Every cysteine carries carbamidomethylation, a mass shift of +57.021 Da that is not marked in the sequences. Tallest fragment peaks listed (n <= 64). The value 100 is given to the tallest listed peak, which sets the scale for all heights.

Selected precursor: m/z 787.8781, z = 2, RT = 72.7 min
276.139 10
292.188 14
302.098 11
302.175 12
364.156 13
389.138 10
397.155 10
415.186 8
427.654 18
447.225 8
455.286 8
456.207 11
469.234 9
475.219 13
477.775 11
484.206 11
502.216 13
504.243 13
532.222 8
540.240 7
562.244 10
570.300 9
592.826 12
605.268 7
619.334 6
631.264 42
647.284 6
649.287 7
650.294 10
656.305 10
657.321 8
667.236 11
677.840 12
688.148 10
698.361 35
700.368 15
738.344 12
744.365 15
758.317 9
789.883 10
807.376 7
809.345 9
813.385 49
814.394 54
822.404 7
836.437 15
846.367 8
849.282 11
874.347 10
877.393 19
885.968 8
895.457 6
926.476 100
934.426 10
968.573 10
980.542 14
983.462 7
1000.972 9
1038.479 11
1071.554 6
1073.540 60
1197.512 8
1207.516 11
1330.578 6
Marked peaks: {"570.300": "y4", "698.361": "y6", "813.385": "y7", "926.476": "y8", "1073.540": "y9", "744.365": "y13^2", "389.138": "b4", "502.216": "b5", "649.287": "b6", "877.393": "b8", "934.426": "b9", "484.206": "b5-18", "631.264": "b6-18", "302.098": "internal-EGD", "415.186": "internal-EGDL"}
Peptide: SEGDLFLN[+0.9840]GAFFTR
Probability: 0.99
Modifications: deamidation on N8 | Molecular formula: C72H103N17O23 | Calculated monoisotopic mass: 1573.7413 Da | Precursor error: +0.2 ppm | Bond coverage: 8 of 13 | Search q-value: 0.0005 | Precursor neutral mass: 1573.742 Da | Order not shown by the fragments: E2-D4, F11-R14

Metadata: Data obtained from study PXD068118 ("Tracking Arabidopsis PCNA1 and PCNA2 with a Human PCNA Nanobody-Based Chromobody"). Sample: Arabidopsis thaliana. Recorded for this sample: material: flower buds; genotype: pPCNA1-PCNA1-TagRFP expressing; treatment: pull-down with RFP-Trap; extract: formaldehyde cross-linked RFP-Trap immunoprecipitate. Protein cleavage by trypsin. The instrument used was timsTOF Pro 2.